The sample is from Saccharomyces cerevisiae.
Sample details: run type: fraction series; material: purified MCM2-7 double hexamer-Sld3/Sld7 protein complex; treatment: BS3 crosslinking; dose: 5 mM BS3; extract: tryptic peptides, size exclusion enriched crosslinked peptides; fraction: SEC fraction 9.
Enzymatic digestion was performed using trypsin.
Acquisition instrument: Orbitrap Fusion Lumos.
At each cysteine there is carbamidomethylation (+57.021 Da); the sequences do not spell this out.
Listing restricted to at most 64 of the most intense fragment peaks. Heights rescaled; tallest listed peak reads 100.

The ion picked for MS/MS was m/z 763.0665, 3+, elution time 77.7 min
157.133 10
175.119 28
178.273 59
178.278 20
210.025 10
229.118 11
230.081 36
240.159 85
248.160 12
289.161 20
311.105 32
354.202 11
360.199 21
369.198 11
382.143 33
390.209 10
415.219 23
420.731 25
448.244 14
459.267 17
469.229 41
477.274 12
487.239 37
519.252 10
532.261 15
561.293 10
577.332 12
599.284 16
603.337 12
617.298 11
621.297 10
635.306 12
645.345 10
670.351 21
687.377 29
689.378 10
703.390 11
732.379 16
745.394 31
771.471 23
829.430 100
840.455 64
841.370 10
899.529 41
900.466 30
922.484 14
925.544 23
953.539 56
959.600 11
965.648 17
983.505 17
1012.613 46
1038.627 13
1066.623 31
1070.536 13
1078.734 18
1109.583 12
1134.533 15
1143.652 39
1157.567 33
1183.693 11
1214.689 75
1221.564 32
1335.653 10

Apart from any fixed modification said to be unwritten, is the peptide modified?
Yes, specifically acetylation on K7 and oxidation on M12.

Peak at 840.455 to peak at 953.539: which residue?
The difference is 113.084, which corresponds to leucine or isoleucine (L/I), residue mass 113.084.

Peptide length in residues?
It contains 20 residues.

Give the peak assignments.
829.43  y_7+
840.46  b_7+
953.54  b_8+
1157.57  y_11-CH4SO+
1221.56  y_11+
1066.62  b_9+
900.47  y_8+
175.12  y_1+
420.73  b_7++
925.54  a_8+
415.22  y_7++
670.35  b_6+
983.51  y_9-CH4SO+
732.38  y_6+
1134.53  y_10+
532.26  y_4+
1070.54  y_10-CH4SO+
1038.63  a_9+
577.33  b_10++
477.27  b_8++
369.20  y_3+
645.35  y_5+

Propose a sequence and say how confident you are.
DRGIIDK[Acetyl]IISSM[Oxidation]APSIYGHR
ID confidence: 90%

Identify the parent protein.
DNA replication licensing factor MCM2 (MCM2, P29469), residues 490 to 509.

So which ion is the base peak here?
m/z 829.430 corresponds to y_7+, i.e. the last 7 residues (PSIYGHR), charge 1+.

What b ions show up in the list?
b6, b7, b8, b9 and b10.

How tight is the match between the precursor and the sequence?
m/z (calc) = 763.0670; error = -0.6 ppm.